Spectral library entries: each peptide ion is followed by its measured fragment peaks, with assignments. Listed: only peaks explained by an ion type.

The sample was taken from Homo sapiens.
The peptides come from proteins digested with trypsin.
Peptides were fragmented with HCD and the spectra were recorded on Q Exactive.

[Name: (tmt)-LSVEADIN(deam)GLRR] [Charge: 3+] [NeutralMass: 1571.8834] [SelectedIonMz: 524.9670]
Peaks
157.108 = 0.023 [y1-H2O]
158.092 = 0.041 [y1-NH3]
159.113 = 0.043 [SV-CO internal]
175.119 = 0.434 [y1]
187.107 = 0.050 [SV internal]
201.124 = 0.130 [VE-CO internal]
229.118 = 0.023 [VE internal]
230.170 = 0.472 [intact tag]
242.653 = 0.076 [y4-NH3²⁺]
251.166 = 1.000 [y4²⁺]
308.680 = 0.049 [y5²⁺]
314.193 = 0.056 [y2-NH3]
315.259 = 0.155 [a1]
327.214 = 0.048 [GLR internal]
331.219 = 0.024 [y2]
343.254 = 0.241 [b1]
365.221 = 0.375 [y6²⁺]
402.291 = 0.022 [a2]
412.275 = 0.060 [b2-H2O]
422.735 = 0.017 [y7²⁺]
430.286 = 0.256 [b2]
458.255 = 0.069 [y8²⁺]
484.299 = 0.148 [y4-NH3]
501.325 = 0.099 [y4]
501.360 = 0.074 [a3]
511.345 = 0.050 [b3-H2O]
529.354 = 0.272 [b3]
599.326 = 0.174 [y5-NH3]
615.823 = 0.018 [y11²⁺]
630.404 = 0.063 [a4]
658.397 = 0.336 [b4]
699.893 = 0.017 [b11²⁺]
701.435 = 0.023 [a5]
711.424 = 0.020 [b5-H2O]
712.411 = 0.046 [y6-NH3]
729.434 = 0.094 [b5]
827.439 = 0.039 [y7-NH3]
844.462 = 0.423 [b6]
1027.520 = 0.023 [y9-NH3]
1072.573 = 0.066 [b8]
$$$$
Estimated probability: 0.99

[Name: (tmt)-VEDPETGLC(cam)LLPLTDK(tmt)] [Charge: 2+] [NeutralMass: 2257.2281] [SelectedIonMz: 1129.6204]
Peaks
183.149 = 0.011 [LP-CO internal]
211.144 = 0.011 [LP internal]
227.103 = 0.023 [PE internal]
230.170 = 0.505 [intact tag]
274.122 = 0.020 [LC(cam) internal]
301.244 = 0.154 [a1]
328.150 = 0.022 [PET internal]
329.239 = 0.163 [b1]
331.143 = 0.021 [GLC(cam) internal]
376.276 = 0.478 [y1]
387.206 = 0.019 [LC(cam)L internal]
430.286 = 0.040 [a2]
458.281 = 0.190 [b2]
491.303 = 0.071 [y2]
498.256 = 0.019 [PETGL internal]
573.308 = 1.000 [b3]
592.351 = 0.120 [y3]
658.286 = 0.010 [PETGLC(cam) internal]
784.477 = 0.021 [y5-H2O]
799.404 = 0.088 [b5]
802.488 = 0.565 [y5]
872.459 = 0.018 [a6]
882.443 = 0.010 [b6-H2O]
900.449 = 0.036 [b6]
915.573 = 0.098 [y6]
957.475 = 0.069 [b7]
1028.655 = 0.042 [y7]
1042.562 = 0.024 [a8]
1070.555 = 0.080 [b8]
1188.692 = 0.032 [y8]
1230.588 = 0.121 [b9]
1301.770 = 0.016 [y9]
1315.677 = 0.023 [a10]
1343.674 = 0.079 [b10]
1358.795 = 0.033 [y10]
1456.754 = 0.074 [b11]
1667.934 = 0.018 [y13-H2O]
1685.936 = 0.081 [y13]
$$$$
Estimated probability: 0.99

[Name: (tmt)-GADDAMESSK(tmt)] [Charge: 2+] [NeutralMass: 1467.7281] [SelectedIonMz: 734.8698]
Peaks
230.170 = 0.938 [intact tag]
287.192 = 0.120 [b1]
330.234 = 0.062 [a2]
358.228 = 0.134 [b2]
376.275 = 0.276 [y1]
463.309 = 0.228 [y2]
473.256 = 0.573 [b3]
550.339 = 0.369 [y3]
588.282 = 1.000 [b4]
659.318 = 0.279 [b5]
679.381 = 0.233 [y4]
725.865 = 0.052 [prec-H2O²⁺]
762.362 = 0.059 [a6]
790.361 = 0.261 [b6]
810.421 = 0.199 [y5]
881.459 = 0.437 [y6]
891.404 = 0.105 [a7]
919.404 = 0.205 [b7]
996.488 = 0.290 [y7]
1006.434 = 0.106 [b8]
1065.473 = 0.032 [a9]
1093.467 = 0.048 [b9]
$$$$
Estimated probability: 0.99

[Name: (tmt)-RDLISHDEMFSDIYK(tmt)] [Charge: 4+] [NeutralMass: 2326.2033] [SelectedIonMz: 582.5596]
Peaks
120.081 = 0.559 [immonium F]
136.076 = 0.199 [immonium Y]
201.124 = 0.040 [IS internal]
230.170 = 0.608 [intact tag]
235.108 = 0.034 [FS internal]
251.151 = 0.021 [b2²⁺]
317.856 = 0.023 [b6³⁺]
318.191 = 0.023 [b6³⁺ M+1]
356.198 = 0.120 [b7³⁺]
359.249 = 0.027 [y1-NH3]
376.276 = 1.000 [y1]
399.214 = 0.273 [b8³⁺]
407.752 = 0.037 [b5²⁺]
476.281 = 0.035 [b6²⁺]
501.300 = 0.033 [b2]
525.281 = 0.023 [b7-NH3²⁺]
533.795 = 0.801 [b7²⁺]
539.339 = 0.637 [y2]
589.809 = 0.032 [b8-NH3²⁺]
598.317 = 0.532 [b8²⁺]
652.424 = 0.089 [y3]
663.836 = 0.180 [b9²⁺]
767.453 = 0.028 [y4]
797.479 = 0.022 [b5-NH3]
838.401 = 0.114 [b12²⁺]
854.481 = 0.038 [y5]
$$$$
Estimated probability: 0.99